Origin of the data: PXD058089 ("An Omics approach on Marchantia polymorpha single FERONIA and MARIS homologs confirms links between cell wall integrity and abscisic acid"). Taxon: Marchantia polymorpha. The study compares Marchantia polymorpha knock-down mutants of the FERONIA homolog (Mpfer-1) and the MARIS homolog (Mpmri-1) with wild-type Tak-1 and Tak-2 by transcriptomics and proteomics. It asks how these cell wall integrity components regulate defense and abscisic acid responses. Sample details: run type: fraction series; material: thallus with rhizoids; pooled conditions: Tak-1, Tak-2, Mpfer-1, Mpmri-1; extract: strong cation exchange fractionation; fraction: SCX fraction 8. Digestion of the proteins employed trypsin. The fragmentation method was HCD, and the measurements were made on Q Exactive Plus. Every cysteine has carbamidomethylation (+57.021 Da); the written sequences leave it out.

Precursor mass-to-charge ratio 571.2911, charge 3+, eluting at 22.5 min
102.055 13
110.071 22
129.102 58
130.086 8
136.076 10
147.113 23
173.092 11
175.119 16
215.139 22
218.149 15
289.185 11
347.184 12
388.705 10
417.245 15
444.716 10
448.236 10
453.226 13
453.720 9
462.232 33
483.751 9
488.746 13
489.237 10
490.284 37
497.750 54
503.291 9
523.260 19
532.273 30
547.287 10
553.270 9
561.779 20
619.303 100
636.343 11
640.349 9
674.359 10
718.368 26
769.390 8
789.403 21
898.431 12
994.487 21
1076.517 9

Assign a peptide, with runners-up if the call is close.
1. KQEHLGTEAVSN(deam)GAAAK | 99%

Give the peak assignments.
- 102.055: immonium E
- 110.071: immonium H
- 129.102: y1-H2O
- 130.086: y1-NH3
- 147.113: y1
- 218.149: y2
- 289.185: y3
- 347.184: b6²⁺
- 388.705: b7-H2O²⁺
- 417.245: y5
- 453.226: b8-H2O²⁺
- 453.720: b8-NH3²⁺
- 462.232: b8²⁺
- 488.746: b9-H2O²⁺
- 489.237: b9-NH3²⁺
- 497.750: b9²⁺
- 523.260: b4
- 532.273: y6
- 547.287: b10²⁺
- 619.303: y7
- 636.343: b5
- 718.368: y8
- 789.403: y9
- 994.487: b9
- 1076.517: y12

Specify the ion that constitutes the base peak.
Ion: y7. m/z: 619.303. Corresponds to the last 7 residues (SNGAAAK), charge 1+.

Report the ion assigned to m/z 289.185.
The peak at m/z 289.185 belongs to y3, i.e. the last 3 residues (AAK), charge 1+.